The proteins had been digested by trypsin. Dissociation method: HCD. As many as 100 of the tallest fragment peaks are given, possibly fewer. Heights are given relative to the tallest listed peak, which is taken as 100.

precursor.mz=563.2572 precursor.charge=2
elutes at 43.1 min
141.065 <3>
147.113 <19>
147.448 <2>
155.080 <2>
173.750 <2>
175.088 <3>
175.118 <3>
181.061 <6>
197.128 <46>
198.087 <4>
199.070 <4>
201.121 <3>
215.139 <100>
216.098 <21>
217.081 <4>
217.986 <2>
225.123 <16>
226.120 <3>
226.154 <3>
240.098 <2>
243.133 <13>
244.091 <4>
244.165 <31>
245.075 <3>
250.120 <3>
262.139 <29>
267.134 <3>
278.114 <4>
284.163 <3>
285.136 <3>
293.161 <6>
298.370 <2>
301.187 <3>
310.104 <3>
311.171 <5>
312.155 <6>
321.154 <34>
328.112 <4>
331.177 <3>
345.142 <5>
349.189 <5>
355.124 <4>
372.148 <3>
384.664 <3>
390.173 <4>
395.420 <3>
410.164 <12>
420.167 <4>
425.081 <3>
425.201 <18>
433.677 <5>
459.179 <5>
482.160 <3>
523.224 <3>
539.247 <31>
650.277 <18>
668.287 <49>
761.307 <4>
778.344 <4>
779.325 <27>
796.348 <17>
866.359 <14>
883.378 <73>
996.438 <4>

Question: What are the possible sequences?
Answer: ELSQENYDK
ID confidence: 0.99
Also possible: none close

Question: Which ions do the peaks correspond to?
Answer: [(215.139, "a2"), (883.378, "y7"), (668.287, "y5"), (539.247, "y4"), (262.139, "y2"), (779.325, "y6-NH3"), (216.098, "internal-SQ"), (147.113, "y1"), (650.277, "y5-H2O"), (425.201, "y3"), (796.348, "y6"), (225.123, "b2-H2O"), (866.359, "y7-NH3"), (243.133, "b2"), (312.155, "b3-H2O"), (345.142, "internal-SQE"), (433.677, "y7-NH3^2+"), (459.179, "internal-SQEN"), (198.087, "internal-SQ-H2O"), (278.114, "internal-NY"), (244.091, "internal-EN"), (372.148, "internal-QEN"), (201.121, "internal-LS"), (250.120, "internal-NY-CO")]